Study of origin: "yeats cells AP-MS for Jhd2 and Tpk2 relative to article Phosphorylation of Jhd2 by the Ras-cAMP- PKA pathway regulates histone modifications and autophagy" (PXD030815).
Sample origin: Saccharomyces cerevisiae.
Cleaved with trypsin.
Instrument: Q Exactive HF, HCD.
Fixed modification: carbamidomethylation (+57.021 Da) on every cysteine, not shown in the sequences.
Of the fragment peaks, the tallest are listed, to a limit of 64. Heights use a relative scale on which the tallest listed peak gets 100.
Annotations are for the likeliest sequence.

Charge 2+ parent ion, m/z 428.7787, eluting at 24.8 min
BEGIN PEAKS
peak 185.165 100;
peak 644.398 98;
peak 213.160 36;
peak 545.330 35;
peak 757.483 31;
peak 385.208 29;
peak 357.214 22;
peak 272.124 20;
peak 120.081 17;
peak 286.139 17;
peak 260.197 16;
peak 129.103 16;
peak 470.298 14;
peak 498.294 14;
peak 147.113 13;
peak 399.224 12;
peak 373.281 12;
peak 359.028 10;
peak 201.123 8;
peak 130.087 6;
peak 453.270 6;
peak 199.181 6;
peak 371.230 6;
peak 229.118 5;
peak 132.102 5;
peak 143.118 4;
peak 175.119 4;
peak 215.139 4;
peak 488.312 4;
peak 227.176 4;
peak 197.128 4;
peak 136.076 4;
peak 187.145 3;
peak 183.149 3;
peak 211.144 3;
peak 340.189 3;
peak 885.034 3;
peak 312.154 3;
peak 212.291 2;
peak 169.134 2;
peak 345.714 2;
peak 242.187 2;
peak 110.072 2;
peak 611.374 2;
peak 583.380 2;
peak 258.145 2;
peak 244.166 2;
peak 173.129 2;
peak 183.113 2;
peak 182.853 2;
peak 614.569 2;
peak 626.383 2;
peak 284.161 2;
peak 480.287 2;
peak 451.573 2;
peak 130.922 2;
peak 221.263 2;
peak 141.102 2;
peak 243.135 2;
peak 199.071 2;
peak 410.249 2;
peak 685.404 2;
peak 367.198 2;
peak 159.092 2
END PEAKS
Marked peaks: a2 185.165, y6 644.398, b2 213.160, y5 545.330, y7 757.483, internal LVGD 385.208, internal VGD 272.124, internal GDL 286.139, y2 260.197, y1-H2O 129.103, y4-H2O 470.298, y1 147.113, internal GDLI 399.224, y3 373.281, internal DL-CO 201.123, y1-NH3 130.087, internal LI-CO 199.181, internal DL 229.118, y4 488.312, internal LI 227.176, y2-H2O 242.187, y6-H2O 626.383
Putative IDs:
* VLVGDLIK: confident
Formula: C40H73N9O11; Calculated mass: 855.5430 Da; Backbone bonds with an ion: 7 of 7; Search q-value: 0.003; From protein: Fatty acid synthase subunit beta (FAS1, P07149); Location: 182-189; Organism: Saccharomyces cerevisiae; Neutral mass: 855.543 Da; Specificity: one end was not made by the enzyme; Order taken from the database: none